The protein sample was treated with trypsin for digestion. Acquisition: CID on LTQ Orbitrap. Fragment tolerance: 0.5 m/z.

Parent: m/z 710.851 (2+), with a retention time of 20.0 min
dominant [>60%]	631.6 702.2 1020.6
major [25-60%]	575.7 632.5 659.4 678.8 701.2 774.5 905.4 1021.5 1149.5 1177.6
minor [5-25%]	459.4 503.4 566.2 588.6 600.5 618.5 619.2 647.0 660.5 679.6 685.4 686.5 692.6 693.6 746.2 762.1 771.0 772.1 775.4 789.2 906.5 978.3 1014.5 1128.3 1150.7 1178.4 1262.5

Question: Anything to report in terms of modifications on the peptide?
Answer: The answer is no.

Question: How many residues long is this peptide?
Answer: 13 residues long.

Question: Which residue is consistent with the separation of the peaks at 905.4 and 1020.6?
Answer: That is a gap of 115.2, so it matches aspartate (D) (residue mass 115.0).

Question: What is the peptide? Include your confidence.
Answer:
1. GTLEDMDAEAIKK, 99%

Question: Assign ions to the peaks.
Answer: 459.4 y(4)+ | 588.6 y(5)+ | 659.4 y(6)+ | 774.5 y(7)+ | 905.4 y(8)+ | 1020.6 y(9)+ | 1149.5 y(10)+ | 1262.5 y(11)+ | 631.6 y(11)++ | 1128.3 b(11)-H2O+ | 702.2 precursor-H2O++ | 660.5 y(6)+ iso1 | 775.4 y(7)+ iso1 | 906.5 y(8)+ iso1 | 1021.5 y(9)+ iso1 | 1150.7 y(10)+ iso1

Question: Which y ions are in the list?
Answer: y4, y5, y6, y7, y8, y9, y10 and y11.

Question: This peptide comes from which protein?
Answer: Ion-translocating oxidoreductase complex subunit C (rnfC_2, A0A1F2PI88, Acetobacterium wieringae), residues 117 to 129.